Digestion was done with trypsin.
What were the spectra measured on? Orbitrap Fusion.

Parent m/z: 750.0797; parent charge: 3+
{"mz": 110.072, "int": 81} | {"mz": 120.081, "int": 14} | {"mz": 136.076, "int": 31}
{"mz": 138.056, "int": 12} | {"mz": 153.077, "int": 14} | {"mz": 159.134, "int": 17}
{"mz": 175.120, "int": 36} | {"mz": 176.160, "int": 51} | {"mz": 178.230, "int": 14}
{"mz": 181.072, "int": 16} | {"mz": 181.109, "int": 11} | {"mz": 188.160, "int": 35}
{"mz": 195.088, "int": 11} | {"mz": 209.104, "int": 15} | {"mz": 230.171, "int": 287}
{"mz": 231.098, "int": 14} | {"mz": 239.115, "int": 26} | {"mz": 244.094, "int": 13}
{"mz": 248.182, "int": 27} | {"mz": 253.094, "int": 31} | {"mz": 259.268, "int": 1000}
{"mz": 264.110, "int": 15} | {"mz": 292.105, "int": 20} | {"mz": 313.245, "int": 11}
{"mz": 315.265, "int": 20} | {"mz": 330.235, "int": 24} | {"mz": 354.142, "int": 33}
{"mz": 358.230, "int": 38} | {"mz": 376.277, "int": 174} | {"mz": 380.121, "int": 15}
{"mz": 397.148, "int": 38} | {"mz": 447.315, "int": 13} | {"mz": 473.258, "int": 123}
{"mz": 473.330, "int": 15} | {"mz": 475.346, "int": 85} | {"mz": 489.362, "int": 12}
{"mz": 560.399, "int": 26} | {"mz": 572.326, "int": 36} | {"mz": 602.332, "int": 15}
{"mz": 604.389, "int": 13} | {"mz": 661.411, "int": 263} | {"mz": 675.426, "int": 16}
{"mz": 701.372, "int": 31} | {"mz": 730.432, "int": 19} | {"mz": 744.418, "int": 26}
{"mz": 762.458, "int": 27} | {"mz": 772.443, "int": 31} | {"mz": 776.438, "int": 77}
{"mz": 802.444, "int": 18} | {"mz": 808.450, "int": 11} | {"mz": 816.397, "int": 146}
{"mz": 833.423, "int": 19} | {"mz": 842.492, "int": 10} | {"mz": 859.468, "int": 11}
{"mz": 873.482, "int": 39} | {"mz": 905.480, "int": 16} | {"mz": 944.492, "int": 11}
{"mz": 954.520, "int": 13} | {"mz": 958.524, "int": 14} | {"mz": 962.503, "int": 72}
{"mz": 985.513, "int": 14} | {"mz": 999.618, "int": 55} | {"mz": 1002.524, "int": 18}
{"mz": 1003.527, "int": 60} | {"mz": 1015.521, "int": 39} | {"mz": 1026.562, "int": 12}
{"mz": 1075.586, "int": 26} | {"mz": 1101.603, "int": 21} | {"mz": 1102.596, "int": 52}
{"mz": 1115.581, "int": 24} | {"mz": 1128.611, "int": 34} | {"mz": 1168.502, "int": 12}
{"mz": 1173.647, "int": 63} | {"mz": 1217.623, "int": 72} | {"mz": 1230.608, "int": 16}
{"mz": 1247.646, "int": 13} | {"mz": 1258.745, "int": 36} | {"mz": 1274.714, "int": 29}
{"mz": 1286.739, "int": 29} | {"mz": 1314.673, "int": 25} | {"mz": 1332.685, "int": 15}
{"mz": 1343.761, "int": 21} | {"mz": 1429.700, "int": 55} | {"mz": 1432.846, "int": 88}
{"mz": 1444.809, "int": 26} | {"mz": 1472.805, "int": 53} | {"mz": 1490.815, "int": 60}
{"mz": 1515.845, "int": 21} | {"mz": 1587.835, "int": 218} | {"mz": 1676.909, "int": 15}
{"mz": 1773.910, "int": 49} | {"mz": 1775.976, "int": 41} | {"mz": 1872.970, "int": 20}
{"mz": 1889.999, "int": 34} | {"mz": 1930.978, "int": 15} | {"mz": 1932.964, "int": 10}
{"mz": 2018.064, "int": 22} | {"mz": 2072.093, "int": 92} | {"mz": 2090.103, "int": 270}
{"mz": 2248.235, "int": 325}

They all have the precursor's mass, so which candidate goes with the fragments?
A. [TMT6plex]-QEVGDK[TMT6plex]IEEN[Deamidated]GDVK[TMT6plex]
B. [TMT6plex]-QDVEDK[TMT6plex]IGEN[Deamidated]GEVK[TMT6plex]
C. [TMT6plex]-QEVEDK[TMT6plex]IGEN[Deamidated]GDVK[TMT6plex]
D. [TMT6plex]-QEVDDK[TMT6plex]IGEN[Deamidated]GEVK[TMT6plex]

B, sequence [TMT6plex]-QDVEDK[TMT6plex]IGEN[Deamidated]GEVK[TMT6plex].

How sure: 0.99
Assigned peaks:
* 230.171 = intact tag
* 330.235 = a1
* 358.230 = b1
* 376.277 = y1
* 473.258 = b2
* 475.346 = y2
* 572.326 = b3
* 604.389 = y3
* 661.411 = y4
* 701.372 = b4
* 776.438 = y5
* 816.397 = b5
* 905.480 = y6
* 944.492 = y7-H2O
* 962.503 = y7
* 1075.586 = y8
* 1173.647 = b6
* 1258.745 = a7
* 1286.739 = b7
* 1343.761 = b8
* 1432.846 = y9
* 1444.809 = a9
* 1472.805 = b9
* 1587.835 = b10
* 1676.909 = y11
* 1773.910 = b12
* 1775.976 = y12
* 1872.970 = b13
* 2248.235 = parent